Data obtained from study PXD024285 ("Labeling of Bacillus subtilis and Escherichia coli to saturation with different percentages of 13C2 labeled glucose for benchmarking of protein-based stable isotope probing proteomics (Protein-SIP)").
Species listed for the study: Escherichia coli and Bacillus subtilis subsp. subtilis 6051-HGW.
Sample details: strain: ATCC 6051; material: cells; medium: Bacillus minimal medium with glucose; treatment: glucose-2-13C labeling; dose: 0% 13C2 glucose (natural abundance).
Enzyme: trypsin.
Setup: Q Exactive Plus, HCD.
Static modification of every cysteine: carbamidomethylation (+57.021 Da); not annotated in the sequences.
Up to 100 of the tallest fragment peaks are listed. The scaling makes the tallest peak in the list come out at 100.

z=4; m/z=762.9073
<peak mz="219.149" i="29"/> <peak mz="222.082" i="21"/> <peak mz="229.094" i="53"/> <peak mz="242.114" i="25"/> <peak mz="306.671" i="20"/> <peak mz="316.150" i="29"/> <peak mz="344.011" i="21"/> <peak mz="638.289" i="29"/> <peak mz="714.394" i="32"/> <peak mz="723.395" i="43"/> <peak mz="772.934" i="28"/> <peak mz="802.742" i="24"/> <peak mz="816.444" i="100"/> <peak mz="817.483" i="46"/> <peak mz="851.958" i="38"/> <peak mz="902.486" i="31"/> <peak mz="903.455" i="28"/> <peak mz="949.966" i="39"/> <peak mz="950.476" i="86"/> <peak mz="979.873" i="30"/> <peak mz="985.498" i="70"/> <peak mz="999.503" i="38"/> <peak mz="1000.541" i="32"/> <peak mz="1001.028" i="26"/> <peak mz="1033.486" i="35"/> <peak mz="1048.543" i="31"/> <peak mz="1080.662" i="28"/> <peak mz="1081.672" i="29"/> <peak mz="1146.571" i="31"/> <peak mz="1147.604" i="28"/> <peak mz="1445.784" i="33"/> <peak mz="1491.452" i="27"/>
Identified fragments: b3 (316.150) | y13-H2O++ (714.394) | y13++ (723.395) | y14++ (772.934) | y15++ (816.444) | y16++ (851.958) | y17++ (902.486) | b9 (1033.486) | b10 (1146.571) | y13 (1445.784)
Suggested sequence: ISDVMTKEELVTASVGTTLDEAEKILQK 90%
Calculated mass: 3047.5948 Da
Precursor mass error: +1.7 ppm
Protein: Inosine-5'-monophosphate dehydrogenase (guaB, P21879)
Position in protein: 153-180
Residues whose order the peaks leave open: I1-D3, V4-E9, G16-K28